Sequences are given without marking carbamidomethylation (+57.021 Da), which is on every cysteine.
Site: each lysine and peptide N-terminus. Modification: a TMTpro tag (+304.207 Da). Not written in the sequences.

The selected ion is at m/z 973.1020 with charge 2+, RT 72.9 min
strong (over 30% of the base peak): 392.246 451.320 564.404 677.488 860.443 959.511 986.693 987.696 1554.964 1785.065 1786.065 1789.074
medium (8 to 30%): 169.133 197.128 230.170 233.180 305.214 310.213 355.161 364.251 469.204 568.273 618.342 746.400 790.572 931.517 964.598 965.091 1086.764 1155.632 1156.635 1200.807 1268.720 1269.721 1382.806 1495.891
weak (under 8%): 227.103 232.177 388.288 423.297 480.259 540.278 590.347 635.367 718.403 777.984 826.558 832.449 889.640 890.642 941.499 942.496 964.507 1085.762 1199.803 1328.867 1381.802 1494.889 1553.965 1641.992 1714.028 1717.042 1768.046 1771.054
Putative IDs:
- SPEQNVPVILLK: 0.99
Precursor error: -0.5 ppm; Share of listed intensity explained: 69%; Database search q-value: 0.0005; Taxon: Mus musculus; Precursor neutral mass: 1944.189 Da
Labelled peaks: 169.133 (int VP-CO); 197.128 (int VP); 227.103 (int PE); 305.214 (whole tag); 310.213 (int PVI); 355.161 (int PEQ); 364.251 (a1); 392.246 (b1); 423.297 (int PVIL); 451.320 (y1); 469.204 (int PEQN); 564.404 (y2); 568.273 (int PEQNV); 590.347 (a3); 618.342 (b3); 677.488 (y3); 718.403 (a4); 746.400 (b4); 790.572 (y4); 832.449 (a5); 860.443 (b5); 889.640 (y5); 890.642 (y5 M+1); 931.517 (a6); 941.499 (b6-H2O); 959.511 (b6); 986.693 (y6); 987.696 (y6 M+1); 1085.762 (y7); 1086.764 (y7 M+1); 1155.632 (b8); 1199.803 (y8); 1268.720 (b9); 1381.802 (b10); 1494.889 (b11); 1553.965 (y11)

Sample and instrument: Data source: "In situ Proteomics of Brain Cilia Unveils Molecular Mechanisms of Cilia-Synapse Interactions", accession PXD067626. The biological material was derived from Mus musculus. Conditions of this sample: extract: streptavidin-enriched biotinylated proteins; fraction: fraction 9. Proteolysis was carried out with trypsin. Fragmentation type: HCD.